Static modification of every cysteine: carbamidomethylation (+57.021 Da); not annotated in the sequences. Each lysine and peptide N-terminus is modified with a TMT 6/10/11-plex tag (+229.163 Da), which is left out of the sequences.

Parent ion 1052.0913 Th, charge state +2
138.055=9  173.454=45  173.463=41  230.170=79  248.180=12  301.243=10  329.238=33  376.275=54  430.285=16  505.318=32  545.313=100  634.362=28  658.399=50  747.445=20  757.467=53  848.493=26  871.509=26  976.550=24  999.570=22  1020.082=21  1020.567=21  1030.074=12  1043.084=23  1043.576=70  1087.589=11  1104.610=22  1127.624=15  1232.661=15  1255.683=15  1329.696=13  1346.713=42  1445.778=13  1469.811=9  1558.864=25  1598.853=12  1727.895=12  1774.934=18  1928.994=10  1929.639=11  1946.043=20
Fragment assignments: 376.275 y1; 505.318 y2; 634.362 y3; 747.445 y4; 848.493 y5; 976.550 y6; 1104.610 y7; 1232.661 y8; 1346.713 y9; 1445.778 y10; 1558.864 y11; 1774.934 y13; 329.238 b1; 430.285 b2; 545.313 b3; 658.399 b4; 757.467 b5; 871.509 b6; 999.570 b7; 1127.624 b8; 1255.683 b9; 1469.811 b11; 1598.853 b12; 1727.895 b13; 1087.589 y7-NH3; 301.243 a1; 1043.084 precursor-H2O++; 1043.576 precursor-NH3++; 230.170 intact tag
Sequence: VTDLVNQQQTLEEK
Conf.: 0.99
Modified residues: only the fixed ones; Chemical formula: C85[13C]8H157N21[15N]2O31; Monoisotopic mass: 2102.1625 Da; Matched intensity: 80%; Bonds covered: 13 of 13; From protein: Outer dense fiber protein 2 (ODF2, Q5BJF6); Residues: 469-482; Taxon: Homo sapiens; Neutral mass: 2102.168 Da

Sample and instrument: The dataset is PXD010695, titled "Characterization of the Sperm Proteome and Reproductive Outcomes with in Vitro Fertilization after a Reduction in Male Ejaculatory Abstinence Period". In terms of species, the sample is from Homo sapiens. Experimental condition: material: sperm from semen; clinical group: normal. Digest: trypsin. The mass spectrometer used was Orbitrap Fusion, with HCD as the fragmentation method.